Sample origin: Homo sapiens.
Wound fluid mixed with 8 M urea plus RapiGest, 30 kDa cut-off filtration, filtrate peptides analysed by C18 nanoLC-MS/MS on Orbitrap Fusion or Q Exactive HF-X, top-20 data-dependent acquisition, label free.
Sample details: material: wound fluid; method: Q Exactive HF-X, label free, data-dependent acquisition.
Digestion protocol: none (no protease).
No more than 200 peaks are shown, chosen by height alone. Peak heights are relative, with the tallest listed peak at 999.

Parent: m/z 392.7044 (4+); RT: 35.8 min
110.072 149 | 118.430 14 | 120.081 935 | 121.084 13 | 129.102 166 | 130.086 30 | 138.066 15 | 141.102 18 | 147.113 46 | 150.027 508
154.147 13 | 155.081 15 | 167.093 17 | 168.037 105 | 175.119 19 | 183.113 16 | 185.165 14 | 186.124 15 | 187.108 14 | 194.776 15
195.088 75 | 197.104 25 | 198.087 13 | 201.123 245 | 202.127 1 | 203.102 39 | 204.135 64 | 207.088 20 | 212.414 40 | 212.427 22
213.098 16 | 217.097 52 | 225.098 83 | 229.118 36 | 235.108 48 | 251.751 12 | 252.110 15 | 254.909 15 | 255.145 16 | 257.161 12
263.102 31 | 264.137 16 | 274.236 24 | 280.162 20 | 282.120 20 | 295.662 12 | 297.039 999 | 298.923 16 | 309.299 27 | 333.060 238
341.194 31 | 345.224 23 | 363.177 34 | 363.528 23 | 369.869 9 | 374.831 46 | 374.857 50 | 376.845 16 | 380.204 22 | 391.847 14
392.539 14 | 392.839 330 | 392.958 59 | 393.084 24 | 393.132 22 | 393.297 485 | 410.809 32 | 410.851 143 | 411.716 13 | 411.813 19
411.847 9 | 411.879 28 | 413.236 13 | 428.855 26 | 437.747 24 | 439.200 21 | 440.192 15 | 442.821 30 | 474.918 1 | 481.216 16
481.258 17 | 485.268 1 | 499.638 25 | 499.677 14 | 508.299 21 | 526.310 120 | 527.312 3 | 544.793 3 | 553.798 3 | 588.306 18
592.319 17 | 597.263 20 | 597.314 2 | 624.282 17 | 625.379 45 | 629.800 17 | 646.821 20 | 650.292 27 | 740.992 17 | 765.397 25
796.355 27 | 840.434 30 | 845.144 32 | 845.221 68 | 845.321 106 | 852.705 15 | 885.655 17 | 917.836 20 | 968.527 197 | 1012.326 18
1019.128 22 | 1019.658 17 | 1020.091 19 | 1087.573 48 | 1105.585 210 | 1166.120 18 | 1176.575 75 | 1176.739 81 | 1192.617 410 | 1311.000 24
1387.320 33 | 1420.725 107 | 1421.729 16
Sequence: FDLSHGSAQVKGHGK (0.99)
Chemical formula: C68H106N22O21 | Error: -1.1 ppm | Intensity explained: 35% | Bond coverage: 10 of 14 | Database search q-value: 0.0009 | Taxon: Homo sapiens | Precursor neutral mass: 1566.788 Da
Peak labels: Imm-H = 110.072; Imm-F = 120.081; Imm-F M+1 = 121.084; y1-H2O = 129.102; y1-NH3 = 130.086; y1 = 147.113; y2-H2O = 186.124; y2-NH3 = 187.108; y2 = 204.135; a2 = 235.108; GHG internal = 252.110; y5-NH3++ = 255.145; b2 = 263.102; SHG internal = 282.120; y3 = 341.194; y4-H2O = 380.204; y5 = 526.310; y5 M+1 = 527.312; y6 = 625.379; y10 = 968.527; y11-H2O = 1087.573; y11 = 1105.585; y12 = 1192.617; y14 = 1420.725; y14 M+1 = 1421.729